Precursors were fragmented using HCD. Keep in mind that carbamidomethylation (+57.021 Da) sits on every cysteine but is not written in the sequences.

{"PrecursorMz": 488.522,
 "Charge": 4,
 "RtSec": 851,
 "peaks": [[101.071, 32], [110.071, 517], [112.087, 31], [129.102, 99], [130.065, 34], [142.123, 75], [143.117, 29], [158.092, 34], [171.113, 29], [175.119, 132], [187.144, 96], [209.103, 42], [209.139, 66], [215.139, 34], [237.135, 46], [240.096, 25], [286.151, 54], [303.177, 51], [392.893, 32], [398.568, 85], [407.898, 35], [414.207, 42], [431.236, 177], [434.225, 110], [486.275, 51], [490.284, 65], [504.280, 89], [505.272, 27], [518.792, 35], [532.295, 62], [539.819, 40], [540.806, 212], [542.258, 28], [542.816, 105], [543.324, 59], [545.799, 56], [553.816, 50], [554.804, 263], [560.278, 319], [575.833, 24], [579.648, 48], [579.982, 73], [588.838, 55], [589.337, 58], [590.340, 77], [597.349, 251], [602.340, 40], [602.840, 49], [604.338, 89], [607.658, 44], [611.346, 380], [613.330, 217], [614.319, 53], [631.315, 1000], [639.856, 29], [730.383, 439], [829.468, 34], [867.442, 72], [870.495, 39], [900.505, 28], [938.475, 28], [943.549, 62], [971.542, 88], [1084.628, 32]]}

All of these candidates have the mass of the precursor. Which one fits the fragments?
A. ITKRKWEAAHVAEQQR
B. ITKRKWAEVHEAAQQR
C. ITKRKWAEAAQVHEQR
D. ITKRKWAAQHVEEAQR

Selected: A, ITKRKWEAAHVAEQQR.

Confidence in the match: confident, 99%
Peak assignments: y1 (175.119), y2 (303.177), y3 (431.236), y4 (560.278), y5 (631.315), y6 (730.383), y7 (867.442), y7++ (434.225), y8 (938.475), y14+++ (579.648), y15+++ (613.330), b2 (215.139), b9 (1084.628), b9++ (542.816), b10++ (611.346), b10+++ (407.898), y1-NH3 (158.092), y2-NH3 (286.151), y3-NH3 (414.207), b10-H2O++ (602.340), a2 (187.144), internal VA-CO (143.117), internal VA (171.113), internal AH (209.103), internal HV-CO (209.139), internal HV (237.135), imm. Q (101.071), imm. H (110.071), imm. R-NH3 (112.087), y14+++ isotope (579.982), b10-H2O++ isotope (602.840)